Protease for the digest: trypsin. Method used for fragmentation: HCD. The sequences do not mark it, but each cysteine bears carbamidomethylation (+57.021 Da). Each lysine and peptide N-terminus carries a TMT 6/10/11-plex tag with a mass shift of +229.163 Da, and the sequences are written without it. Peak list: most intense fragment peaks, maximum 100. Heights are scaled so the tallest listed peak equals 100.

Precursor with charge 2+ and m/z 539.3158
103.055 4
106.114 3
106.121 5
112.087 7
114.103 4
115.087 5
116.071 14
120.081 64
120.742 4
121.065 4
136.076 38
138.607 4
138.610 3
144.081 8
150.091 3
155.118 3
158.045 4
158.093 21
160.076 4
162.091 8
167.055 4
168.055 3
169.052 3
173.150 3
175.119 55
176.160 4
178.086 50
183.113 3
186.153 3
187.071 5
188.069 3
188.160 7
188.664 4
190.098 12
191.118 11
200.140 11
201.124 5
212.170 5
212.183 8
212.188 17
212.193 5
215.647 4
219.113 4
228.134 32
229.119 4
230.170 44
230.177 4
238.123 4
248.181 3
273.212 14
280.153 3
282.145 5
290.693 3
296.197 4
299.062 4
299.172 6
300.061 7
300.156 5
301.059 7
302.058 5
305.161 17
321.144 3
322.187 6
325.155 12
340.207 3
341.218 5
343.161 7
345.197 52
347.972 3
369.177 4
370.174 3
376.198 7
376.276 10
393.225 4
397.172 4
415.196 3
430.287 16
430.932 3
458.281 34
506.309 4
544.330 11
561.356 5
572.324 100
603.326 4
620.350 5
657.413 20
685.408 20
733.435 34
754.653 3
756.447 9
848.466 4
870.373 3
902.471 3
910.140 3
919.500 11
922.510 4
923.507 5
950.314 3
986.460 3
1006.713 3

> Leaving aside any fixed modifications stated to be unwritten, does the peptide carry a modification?
No reportable modification.

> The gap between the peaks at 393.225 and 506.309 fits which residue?
A gap of 113.084 fits leucine or isoleucine (L/I), residue mass 113.084.

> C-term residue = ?
It is arginine (R).

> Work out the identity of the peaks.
{"b3": 572.32, "imm. F": 120.08, "y1": 175.12, "b1": 345.20, "whole tag": 230.17, "y6": 733.44, "b2": 458.28, "int. IN": 228.13, "y1-NH3": 158.09, "b4": 685.41, "a4": 657.41, "y2-NH3": 305.16, "a2": 430.29, "int. IN-CO": 200.14, "a3": 544.33, "int. AF-CO": 191.12, "b5": 756.45, "y3-NH3": 376.20, "imm. R-NH3": 112.09, "int. NIA": 299.17, "y2": 322.19, "int. INI": 341.22, "y5": 620.35, "int. AF": 219.11, "y3": 393.23, "y4": 506.31, "y5-NH3": 603.33}

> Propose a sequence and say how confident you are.
DINIAFR
Match probability: 0.99
Runners-up: none

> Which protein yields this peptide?
Cullin-4A (Cul4, Q5BI50), residues 564 to 570.